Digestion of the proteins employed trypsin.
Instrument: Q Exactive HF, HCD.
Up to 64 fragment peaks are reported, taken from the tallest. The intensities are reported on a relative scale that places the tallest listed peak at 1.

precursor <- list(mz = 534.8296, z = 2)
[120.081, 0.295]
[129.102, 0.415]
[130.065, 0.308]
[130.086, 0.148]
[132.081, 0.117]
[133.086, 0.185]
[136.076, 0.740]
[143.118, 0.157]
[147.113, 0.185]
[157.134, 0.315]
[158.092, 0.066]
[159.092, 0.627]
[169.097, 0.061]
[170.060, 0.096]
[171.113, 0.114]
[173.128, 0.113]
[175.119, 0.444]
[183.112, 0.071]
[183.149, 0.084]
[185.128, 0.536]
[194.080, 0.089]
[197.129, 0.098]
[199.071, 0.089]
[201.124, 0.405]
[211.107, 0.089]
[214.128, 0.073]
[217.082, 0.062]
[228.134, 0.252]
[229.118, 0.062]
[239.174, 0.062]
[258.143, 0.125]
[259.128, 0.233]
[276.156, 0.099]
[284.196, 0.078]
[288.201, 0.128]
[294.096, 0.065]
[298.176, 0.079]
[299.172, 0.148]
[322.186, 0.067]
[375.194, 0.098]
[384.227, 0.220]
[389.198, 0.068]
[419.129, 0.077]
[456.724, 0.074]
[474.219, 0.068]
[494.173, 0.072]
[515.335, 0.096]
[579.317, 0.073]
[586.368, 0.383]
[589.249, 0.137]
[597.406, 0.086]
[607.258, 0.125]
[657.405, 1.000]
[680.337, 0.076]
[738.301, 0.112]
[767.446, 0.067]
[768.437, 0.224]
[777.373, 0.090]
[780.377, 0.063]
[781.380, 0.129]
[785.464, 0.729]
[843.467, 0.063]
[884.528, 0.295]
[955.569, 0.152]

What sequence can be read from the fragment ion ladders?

Precursor m/z 534.8296, charge 2+, neutral mass 1067.645 Da.

Take water plus a proton (19.018) as the start and read the y series from the C-terminus:
y1 175.119: +156.101 = R
y2 288.201: +113.082 = L/I
y4 515.335: +227.134 = a gap consistent with A + R, or L/I + N, or Q + V
y5 586.368: +71.033 = A
y6 657.405: +71.037 = A
y7 785.464: +128.059 = Q
y8 884.528: +99.064 = V
y9 955.569: +71.041 = A
Beyond the last y ion, up to the whole peptide (MH+): 113.08 = L/I

b series (read from the N-terminus; start 1.007, a proton):
b2 185.128: +184.121 = a gap consistent with A + L/I
b3 284.196: +99.068 = V

These steps get as far as LAVQAA[227.134 Da]LR, leaving the gaps open. I and L are not distinguished.

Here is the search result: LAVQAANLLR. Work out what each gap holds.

Gap 227.134 -> NL (227.127)
Calculated mass 1067.645 Da; observed 1067.645 Da.

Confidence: 99%
Assigned peaks: 175.12 is y1 +R; 288.20 is y2 +L; 515.34 is y4 +NL; 586.37 is y5 +A; 657.41 is y6 +A; 785.46 is y7 +Q; 884.53 is y8 +V; 955.57 is y9 +A; 185.13 is b2 +LA; 284.20 is b3 +V; 158.09 is y1-NH3; 768.44 is y7-NH3; 157.13 is a2; 299.17 is int AVQ